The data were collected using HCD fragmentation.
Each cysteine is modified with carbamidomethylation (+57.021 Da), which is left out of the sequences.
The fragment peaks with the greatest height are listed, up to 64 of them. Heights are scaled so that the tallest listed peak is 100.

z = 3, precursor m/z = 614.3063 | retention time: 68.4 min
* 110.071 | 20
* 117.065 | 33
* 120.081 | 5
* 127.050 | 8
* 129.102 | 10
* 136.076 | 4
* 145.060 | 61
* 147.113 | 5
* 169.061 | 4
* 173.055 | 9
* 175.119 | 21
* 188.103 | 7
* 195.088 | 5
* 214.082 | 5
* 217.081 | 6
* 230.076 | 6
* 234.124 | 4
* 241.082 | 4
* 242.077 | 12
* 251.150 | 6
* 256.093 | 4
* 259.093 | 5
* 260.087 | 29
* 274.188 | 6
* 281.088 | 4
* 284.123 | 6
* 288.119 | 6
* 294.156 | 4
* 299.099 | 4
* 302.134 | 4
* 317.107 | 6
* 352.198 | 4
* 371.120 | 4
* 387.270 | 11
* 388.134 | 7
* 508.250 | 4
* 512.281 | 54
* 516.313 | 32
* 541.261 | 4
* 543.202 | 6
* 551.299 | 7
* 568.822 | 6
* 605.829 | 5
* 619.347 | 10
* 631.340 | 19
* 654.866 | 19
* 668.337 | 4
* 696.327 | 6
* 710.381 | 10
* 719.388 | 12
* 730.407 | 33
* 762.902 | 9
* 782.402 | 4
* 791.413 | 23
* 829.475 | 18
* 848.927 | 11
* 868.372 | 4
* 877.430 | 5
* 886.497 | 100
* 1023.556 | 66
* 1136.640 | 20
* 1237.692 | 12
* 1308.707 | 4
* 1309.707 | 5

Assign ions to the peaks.
m/z 175.119: y(1)+ +R
m/z 274.188: y(2)+ +V
m/z 387.270: y(3)+ +L
m/z 516.313: y(4)+ +E
m/z 631.340: y(5)+ +D
m/z 730.407: y(6)+ +V
m/z 829.475: y(7)+ +V
m/z 886.497: y(8)+ +G
m/z 1023.556: y(9)+ +H
m/z 512.281: y(9)++
m/z 1136.640: y(10)+ +L
m/z 568.822: y(10)++
m/z 1237.692: y(11)+ +T
m/z 619.347: y(11)++
m/z 654.866: y(12)++ +A
m/z 719.388: y(13)++ +E
m/z 762.902: y(14)++ +S
m/z 791.413: y(15)++ +G
m/z 848.927: y(16)++ +D
m/z 877.430: y(17)++ +G
m/z 145.060: b(2)+ +SG
m/z 260.087: b(3)+ +D
m/z 317.107: b(4)+ +G
m/z 710.381: y(13)-H2O++
m/z 782.402: y(15)-H2O++
m/z 127.050: b(2)-H2O+
m/z 242.077: b(3)-H2O+
m/z 299.099: b(4)-H2O+
m/z 117.065: a(2)+
m/z 173.055: int(GD)
m/z 195.088: int(HG)
m/z 217.081: int(SE)
m/z 230.076: int(GDG)
m/z 251.150: int(LH)
m/z 284.123: int(EAT-H2O)
m/z 288.119: int(SEA)
m/z 294.156: int(HGV)
m/z 302.134: int(EAT)
m/z 352.198: int(TLH)
m/z 110.071: immonium H

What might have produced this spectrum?
SGDGSEATLHGVVDELVR
Confidence: near certain

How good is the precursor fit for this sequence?
Referenced to the computed m/z of 614.3060, the error is +0.4 ppm.

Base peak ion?
m/z 886.497, ion y(8)+, the last 8 residues (GVVDELVR), charge 1+.